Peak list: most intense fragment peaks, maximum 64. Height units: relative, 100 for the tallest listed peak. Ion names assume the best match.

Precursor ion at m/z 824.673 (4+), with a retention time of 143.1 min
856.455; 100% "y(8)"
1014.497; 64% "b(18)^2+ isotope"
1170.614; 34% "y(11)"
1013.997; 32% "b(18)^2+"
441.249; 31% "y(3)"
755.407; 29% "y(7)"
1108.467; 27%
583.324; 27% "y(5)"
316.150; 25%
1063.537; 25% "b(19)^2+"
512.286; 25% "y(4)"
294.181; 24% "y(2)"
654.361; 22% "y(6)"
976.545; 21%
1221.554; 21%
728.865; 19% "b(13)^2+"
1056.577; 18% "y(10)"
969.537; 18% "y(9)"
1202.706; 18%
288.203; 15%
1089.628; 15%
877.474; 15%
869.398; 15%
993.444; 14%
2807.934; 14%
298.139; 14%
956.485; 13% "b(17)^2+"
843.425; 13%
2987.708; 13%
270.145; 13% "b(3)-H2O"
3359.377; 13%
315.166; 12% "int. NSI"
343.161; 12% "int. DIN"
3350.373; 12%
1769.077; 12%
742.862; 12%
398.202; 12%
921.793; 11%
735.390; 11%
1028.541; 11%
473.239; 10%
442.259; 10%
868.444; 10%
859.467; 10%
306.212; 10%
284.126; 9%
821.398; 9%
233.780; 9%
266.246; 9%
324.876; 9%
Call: SLSTEGLKPMFHQLDINDVNSITTAAAFFK
Match probability: 90%
Also possible: none found
Mods: none
Elemental formula: C148H231N37O46S
Share of listed intensity explained: 55%
Bonds covered: 13 of 29
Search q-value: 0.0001
Order taken from the database: S1-Q13, L14-N17, F29-K30
Probable co-eluting peptide: TSEQLLVLENFIGGK, charge 2, m/z 824.45; its peaks: 877.474 y(8), 976.545 y(9), 1089.628 y(10), 1202.706 y(11)

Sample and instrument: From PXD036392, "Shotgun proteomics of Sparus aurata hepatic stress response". Sample origin: Sparus aurata. Cleaved with trypsin. Mass spectrometer: Q Exactive.